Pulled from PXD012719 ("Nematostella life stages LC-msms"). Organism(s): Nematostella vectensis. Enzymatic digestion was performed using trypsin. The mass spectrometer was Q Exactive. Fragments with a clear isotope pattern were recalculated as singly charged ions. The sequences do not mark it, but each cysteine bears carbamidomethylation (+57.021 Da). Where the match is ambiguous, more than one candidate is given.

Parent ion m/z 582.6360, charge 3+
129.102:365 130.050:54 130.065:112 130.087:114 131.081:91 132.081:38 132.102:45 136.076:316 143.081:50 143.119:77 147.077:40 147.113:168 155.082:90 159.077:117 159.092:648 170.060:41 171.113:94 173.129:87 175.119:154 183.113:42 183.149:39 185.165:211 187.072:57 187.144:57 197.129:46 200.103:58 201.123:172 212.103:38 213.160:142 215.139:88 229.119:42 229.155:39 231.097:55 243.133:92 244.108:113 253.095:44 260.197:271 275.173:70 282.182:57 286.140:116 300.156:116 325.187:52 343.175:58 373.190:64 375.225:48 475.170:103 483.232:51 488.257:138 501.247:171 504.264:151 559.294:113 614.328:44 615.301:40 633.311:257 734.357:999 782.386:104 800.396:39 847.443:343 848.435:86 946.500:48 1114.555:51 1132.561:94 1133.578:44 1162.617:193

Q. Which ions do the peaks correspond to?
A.
- y1-H2O, 129.102
- y1-NH3, 130.087
- a2, 131.081
- internal IG-CO, 143.119
- y1, 147.113
- b2, 159.077
- immonium W, 159.092
- internal IG, 171.113
- internal VI-CO, 185.165
- internal GE, 187.072
- internal LT-CO, 187.144
- internal LT-H2O, 197.129
- internal EV-CO, 201.123
- internal VI, 213.160
- internal LT, 215.139
- internal EV, 229.119
- internal TE, 231.097
- internal WG, 244.108
- y2, 260.197
- internal GEV, 286.140
- internal IGE, 300.156
- internal WGV, 343.175
- y3, 375.225
- internal TEED, 475.170
- b5-H2O, 483.232
- b5, 501.247
- y4, 504.264
- b6, 614.328
- y5-H2O, 615.301
- y5, 633.311
- y6, 734.357
- b8-H2O, 782.386
- b8, 800.396
- y7, 847.443
- y8, 946.500
- y10-H2O, 1114.555
- y10, 1132.561

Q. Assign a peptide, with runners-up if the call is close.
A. GTWGVIGEVLTEEDLK, probability 99%